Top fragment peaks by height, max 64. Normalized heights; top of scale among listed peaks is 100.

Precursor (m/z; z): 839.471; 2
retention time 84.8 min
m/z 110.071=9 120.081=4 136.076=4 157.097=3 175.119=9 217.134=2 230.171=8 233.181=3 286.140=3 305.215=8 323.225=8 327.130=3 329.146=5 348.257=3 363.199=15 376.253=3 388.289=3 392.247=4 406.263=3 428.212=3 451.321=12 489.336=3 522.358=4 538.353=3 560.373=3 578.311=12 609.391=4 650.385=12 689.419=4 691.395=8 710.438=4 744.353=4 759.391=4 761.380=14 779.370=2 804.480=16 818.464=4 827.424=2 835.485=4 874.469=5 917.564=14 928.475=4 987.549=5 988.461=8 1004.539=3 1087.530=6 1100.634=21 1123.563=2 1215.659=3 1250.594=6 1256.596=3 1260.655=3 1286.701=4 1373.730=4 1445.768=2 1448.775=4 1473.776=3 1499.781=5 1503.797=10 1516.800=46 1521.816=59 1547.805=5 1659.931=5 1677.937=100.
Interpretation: (tmtpro)-SADLLLPSVDTSR [99%]
Elemental formula: C66[13C]7H125N17[15N]2O25
Theoretical neutral mass: 1676.9270 Da
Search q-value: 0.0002
Species: Rattus norvegicus
Order not fixed by the main ion series: P7-D10, T11-S12
Identified fragments: 175.119 = y1, 305.215 = tag ion, 363.199 = y3, 392.247 = b1, 578.311 = b3, 691.395 = b4, 744.353 = y7-NH3, 761.380 = y7, 804.480 = b5, 874.469 = y8, 917.564 = b6, 987.549 = y9, 1100.634 = y10, 1215.659 = y11, 1286.701 = y12, 1677.937 = parent

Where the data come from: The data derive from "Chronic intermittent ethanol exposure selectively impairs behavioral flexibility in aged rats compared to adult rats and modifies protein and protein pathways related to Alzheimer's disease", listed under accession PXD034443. The sample comes from Rattus norvegicus. Sample conditions: material: hippocampus; time: young adult (8 weeks old at start); tmt mix: ethanol gavage and water gavage rats; fraction: 2. The enzyme used for digestion was trypsin. The instrument was Q Exactive HF.